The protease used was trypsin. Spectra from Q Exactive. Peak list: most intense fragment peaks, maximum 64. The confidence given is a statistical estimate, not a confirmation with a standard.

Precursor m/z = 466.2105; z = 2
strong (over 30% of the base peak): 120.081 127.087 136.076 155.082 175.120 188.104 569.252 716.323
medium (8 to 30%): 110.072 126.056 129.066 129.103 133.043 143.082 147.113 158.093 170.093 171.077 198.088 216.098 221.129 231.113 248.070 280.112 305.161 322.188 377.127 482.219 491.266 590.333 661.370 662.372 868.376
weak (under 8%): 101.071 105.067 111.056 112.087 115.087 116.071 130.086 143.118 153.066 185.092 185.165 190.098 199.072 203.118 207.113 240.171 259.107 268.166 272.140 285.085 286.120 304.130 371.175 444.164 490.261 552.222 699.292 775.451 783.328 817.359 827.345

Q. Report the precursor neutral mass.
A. It is 930.406 Da, since (m/z − 1.00728) × 2 gives that value.

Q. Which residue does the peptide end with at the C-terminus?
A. Arginine (R).

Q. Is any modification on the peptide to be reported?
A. Yes, modified as follows: carbamidomethylation on C5.

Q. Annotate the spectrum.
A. 175.120 y1 +R, 322.188 y2 +F, 482.219 y3 +C[Carbamidomethyl], 569.252 y4 +S, 716.323 y5 +F, 216.098 b2 +NT, 158.093 y1-NH3, 305.161 y2-NH3, 552.222 y4-NH3, 699.292 y5-NH3, 198.088 b2-H2O, 199.072 b2-NH3, 188.104 a2, 248.070 int SC[Carbamidomethyl], 112.087 immonium R-NH3, 120.081 immonium F, 133.043 immonium C(cam)

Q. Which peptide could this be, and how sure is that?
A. {"NTFSC[Carbamidomethyl]FR": "99%"}